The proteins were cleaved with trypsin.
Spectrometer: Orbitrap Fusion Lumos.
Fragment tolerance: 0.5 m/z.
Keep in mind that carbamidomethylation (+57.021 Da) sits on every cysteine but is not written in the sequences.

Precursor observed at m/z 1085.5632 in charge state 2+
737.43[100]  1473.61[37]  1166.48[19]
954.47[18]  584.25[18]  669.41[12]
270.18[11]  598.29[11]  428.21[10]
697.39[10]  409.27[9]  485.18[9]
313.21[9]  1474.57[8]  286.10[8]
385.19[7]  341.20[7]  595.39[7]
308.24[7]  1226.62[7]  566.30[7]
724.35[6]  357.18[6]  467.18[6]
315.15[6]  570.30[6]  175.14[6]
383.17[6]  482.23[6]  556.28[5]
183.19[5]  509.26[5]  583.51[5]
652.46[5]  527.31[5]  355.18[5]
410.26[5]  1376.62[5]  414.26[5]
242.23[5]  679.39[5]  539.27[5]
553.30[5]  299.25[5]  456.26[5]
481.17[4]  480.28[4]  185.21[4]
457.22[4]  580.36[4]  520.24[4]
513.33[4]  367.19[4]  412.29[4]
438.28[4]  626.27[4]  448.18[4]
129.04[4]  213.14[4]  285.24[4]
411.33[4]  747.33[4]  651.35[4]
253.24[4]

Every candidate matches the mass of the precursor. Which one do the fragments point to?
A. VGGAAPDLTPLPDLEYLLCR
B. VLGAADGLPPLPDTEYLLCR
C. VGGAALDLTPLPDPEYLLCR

B, namely VLGAADGLPPLPDTEYLLCR. For the b and y ions, the match counts are 4 for A, 15 for B and 8 for C.

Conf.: 0.99
Marked peaks: 175.14 [y(1)] | 448.18 [y(3)] | 724.35 [y(5)] | 954.47 [y(7)] | 1166.48 [y(9)] | 1376.62 [y(11)] | 1473.61 [y(12)] | 737.43 [y(12)++] | 213.14 [b(2)] | 270.18 [b(3)] | 341.20 [b(4)] | 412.29 [b(5)] | 527.31 [b(6)] | 584.25 [b(7)] | 697.39 [b(8)] | 509.26 [b(6)-H2O] | 566.30 [b(7)-H2O] | 679.39 [b(8)-H2O] | 185.21 [a(2)] | 242.23 [a(3)] | 313.21 [a(4)] | 556.28 [a(7)] | 669.41 [a(8)] | 1474.57 [y(12) isotope]